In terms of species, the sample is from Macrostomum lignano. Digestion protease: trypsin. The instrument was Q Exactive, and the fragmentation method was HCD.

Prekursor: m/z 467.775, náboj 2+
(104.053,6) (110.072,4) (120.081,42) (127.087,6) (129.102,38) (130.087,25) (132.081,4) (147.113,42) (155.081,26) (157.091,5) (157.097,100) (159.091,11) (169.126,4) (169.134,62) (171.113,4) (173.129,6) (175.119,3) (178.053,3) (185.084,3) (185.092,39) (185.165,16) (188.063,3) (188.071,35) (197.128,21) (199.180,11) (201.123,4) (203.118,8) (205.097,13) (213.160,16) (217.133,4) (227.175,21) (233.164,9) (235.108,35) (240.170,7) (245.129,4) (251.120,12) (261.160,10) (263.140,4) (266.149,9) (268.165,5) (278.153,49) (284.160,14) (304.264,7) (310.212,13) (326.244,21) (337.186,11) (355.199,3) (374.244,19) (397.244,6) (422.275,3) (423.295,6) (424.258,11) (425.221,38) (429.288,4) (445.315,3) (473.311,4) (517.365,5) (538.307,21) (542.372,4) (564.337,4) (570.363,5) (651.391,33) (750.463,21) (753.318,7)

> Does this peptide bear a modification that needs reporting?
No reportable modification.

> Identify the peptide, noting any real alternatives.
SPVLLFMK (0.99)

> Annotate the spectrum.
157.097 is a2, 169.134 is internal PV-28, 278.153 is y2, 120.081 is F immonium, 147.113 is y1, 185.092 is b2, 129.102 is y1-18, 425.221 is y3, 651.391 is y5, 130.087 is y1-17, 326.244 is internal VLL, 227.175 is internal LL, 538.307 is y4, 197.128 is internal PV, 750.463 is y6, 374.244 is internal LLF, 213.160 is internal VL, 185.165 is internal VL-28, 284.160 is b3, 310.212 is internal PVL, 424.258 is y7^2, 199.180 is internal LL-28, 261.160 is internal LF, 233.164 is internal LF-28, 266.149 is b3-18, 423.295 is internal PVLL, 397.244 is b4, 104.053 is M immonium, 570.363 is internal PVLLF, 473.311 is internal VLLF

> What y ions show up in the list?
y1, y2, y3, y4, y5, y6 and y7.

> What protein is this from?
Glutaredoxin domain-containing protein (A0A1I8G8I8), residues 152 to 159 (not unique: other genes encoding it, 2).

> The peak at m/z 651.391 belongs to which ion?
m/z 651.391 represents y5, namely the last 5 residues (LLFMK), charge 1+.